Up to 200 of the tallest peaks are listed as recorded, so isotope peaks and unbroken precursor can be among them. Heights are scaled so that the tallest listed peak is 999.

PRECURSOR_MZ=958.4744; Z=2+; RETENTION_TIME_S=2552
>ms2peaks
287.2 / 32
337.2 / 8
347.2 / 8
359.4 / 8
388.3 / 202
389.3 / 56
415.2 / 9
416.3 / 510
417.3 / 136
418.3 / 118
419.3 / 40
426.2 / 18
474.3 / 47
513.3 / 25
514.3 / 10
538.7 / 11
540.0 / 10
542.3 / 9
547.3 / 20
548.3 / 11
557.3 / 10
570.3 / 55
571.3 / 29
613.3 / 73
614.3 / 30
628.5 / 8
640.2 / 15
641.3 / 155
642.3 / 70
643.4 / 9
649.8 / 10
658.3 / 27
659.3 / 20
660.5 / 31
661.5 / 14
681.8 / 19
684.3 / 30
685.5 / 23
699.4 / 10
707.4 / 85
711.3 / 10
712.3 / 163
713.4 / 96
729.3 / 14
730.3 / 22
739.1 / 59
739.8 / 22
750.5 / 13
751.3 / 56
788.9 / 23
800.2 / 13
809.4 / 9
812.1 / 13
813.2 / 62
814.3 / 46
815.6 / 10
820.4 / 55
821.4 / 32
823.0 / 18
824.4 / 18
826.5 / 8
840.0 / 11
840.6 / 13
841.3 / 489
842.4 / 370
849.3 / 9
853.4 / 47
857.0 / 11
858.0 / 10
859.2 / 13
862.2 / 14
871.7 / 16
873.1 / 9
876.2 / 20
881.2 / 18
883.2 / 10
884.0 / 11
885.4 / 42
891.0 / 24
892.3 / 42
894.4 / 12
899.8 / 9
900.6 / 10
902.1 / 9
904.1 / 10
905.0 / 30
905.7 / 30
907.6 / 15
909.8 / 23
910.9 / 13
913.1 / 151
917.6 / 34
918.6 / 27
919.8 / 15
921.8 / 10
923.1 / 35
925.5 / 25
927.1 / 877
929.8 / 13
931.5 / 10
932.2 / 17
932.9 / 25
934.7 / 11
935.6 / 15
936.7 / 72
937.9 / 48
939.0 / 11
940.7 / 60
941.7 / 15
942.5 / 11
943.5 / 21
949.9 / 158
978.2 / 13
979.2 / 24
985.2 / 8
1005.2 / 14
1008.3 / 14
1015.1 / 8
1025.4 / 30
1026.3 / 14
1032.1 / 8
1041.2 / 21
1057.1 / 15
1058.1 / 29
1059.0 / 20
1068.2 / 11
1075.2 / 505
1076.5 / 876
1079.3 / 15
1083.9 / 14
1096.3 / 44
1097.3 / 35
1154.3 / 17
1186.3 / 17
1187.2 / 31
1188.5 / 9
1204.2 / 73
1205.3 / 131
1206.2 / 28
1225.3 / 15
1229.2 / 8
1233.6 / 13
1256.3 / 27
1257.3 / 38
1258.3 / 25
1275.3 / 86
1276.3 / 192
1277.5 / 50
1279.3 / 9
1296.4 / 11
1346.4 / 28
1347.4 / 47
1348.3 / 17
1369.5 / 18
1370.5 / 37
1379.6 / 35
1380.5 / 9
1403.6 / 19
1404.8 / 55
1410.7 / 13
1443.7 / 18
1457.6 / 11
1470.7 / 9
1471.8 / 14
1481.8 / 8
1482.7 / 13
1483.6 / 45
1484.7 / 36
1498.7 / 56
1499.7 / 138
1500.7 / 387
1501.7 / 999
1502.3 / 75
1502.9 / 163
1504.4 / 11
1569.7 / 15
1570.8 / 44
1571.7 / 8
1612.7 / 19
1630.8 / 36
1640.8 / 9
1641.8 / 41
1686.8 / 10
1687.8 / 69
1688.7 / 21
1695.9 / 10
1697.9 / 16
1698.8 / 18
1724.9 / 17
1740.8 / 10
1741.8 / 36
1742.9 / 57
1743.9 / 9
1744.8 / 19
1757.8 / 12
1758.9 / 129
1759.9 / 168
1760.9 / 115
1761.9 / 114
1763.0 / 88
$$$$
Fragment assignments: 660.5 y6, 820.4 y7 +C[Carbamidomethyl], 1075.2 y10 +PSA, 1275.3 y12 +AE, 1500.7 y15 +PGA, 287.2 b1 +[TMT6plex]-G, 416.3 b2 +E, 513.3 b3 +P, 570.3 b4 +G, 641.3 b5 +A, 712.3 b6 +A, 841.3 b7 +E, 1025.4 b9 +PS, 1498.7 b13, 1741.8 b16 +AAT, 1483.6 y15-NH3, 388.3 a2, 613.3 a5, 684.3 a6, 417.3 b2 isotope, 514.3 b3 isotope, 661.5 y6 isotope, 713.4 b6 isotope, 821.4 y7 isotope, 1026.3 b9 isotope, 1484.7 y15-NH3 isotope
Suggested sequence: [TMT6plex]-GEPGAAEPSAC[Carbamidomethyl]LEAATR
Reliability: secure
Not ruled out: none found
Molecular formula: C76[13C]4H131N22[15N]O29S; Theoretical neutral mass: 1914.9308 Da; Intensity explained: 28%; Bond coverage: 12 of 16; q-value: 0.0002; Protein: Uncharacterized protein KIAA2013 (KIAA2013, Q8IYS2); Measured neutral mass: 1914.934 Da

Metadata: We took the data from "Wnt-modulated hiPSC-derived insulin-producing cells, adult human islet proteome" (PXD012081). Sampled organism(s): Homo sapiens. Sample details: run type: fraction series; material: hiPSC-derived pancreatic endocrine cells and adult pancreatic islets (mixed in TMT pool); extract: basic pH reversed-phase peptide fraction. enzyme=trypsin. MS instrument: Orbitrap Fusion | fragmentation: CID. Expect fragment mass errors of up to 0.5 m/z.